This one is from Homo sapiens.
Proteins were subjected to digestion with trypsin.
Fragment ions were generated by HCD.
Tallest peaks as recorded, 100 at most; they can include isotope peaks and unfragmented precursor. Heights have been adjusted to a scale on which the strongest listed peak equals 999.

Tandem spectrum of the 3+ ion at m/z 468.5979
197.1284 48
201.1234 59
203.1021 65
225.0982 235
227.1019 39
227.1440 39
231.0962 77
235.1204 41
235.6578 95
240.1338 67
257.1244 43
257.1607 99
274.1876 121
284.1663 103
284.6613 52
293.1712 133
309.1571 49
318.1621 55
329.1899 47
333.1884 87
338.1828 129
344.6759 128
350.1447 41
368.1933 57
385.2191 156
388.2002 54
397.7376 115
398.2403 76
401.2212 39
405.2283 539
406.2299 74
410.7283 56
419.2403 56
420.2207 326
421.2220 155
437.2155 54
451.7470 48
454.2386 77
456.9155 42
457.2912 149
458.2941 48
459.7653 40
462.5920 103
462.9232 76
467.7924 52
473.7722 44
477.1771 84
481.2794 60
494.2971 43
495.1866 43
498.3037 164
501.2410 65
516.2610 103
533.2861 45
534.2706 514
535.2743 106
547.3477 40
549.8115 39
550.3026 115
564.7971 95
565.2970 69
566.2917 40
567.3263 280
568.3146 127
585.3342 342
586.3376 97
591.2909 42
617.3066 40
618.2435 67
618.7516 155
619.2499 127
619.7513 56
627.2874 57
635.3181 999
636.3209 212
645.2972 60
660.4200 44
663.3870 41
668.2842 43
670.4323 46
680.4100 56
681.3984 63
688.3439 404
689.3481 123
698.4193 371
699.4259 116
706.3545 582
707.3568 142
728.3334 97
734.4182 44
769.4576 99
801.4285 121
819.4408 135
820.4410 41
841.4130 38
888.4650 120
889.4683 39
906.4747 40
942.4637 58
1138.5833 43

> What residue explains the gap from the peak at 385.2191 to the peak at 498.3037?
Observed 113.0846, residue mass 113.0841, matched to leucine or isoleucine (L/I).

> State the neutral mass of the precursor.
With 1.00728 as the proton mass, (m/z − 1.00728) × 3 = 1402.772 Da.

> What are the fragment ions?
y2 +VR 274.1876, y3 +M 405.2283, y4 +Q[+0.9840] 534.2706, y5 +T 635.3181, y5^2 318.1621, y6 +A 706.3545, y7 +L 819.4408, y8 +S 906.4747, b2 +KQ 257.1607, b3 +Q 385.2191, b4 +I 498.3037, b5 +S 585.3342, b5^2 293.1712, b6 +L 698.4193, b7 +A 769.4576, y3-NH3 388.2002, y4-H2O 516.2610, y5-H2O 617.3066, y5-H2O^2 309.1571, y6-H2O 688.3439, y6-H2O^2 344.6759, y7-H2O 801.4285, y7-H2O^2 401.2212, y8-H2O 888.4650, b2-NH3 240.1338, b3-NH3 368.1933, b4-NH3 481.2794, b5-H2O 567.3263, b5-NH3 568.3146, b5-H2O^2 284.1663, b5-NH3^2 284.6613, b6-H2O 680.4100, b6-NH3 681.3984, prec-H2O^3 462.5920, int(IS) 201.1234, int(TQ[+0.9840]-CO) 203.1021, int(TQ[+0.9840]) 231.0962, int(QQ) 257.1244, y3 M+1 406.2299, prec-H2O^3 M+1 462.9232, y4 M+1 535.2743, b5 M+1 586.3376, y5 M+1 636.3209, y6-H2O M+1 689.3481, b6 M+1 699.4259, y6 M+1 707.3568, y7 M+1 820.4410, y8-H2O M+1 889.4683

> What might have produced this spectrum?
KQQISLATQ[+0.9840]MVR (confidence 0.99)

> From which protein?
T-complex protein 1 subunit epsilon (CCT5, P48643), residues 514 to 525.

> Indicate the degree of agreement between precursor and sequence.
Calculated m/z: 468.5940; error: +8.3 ppm.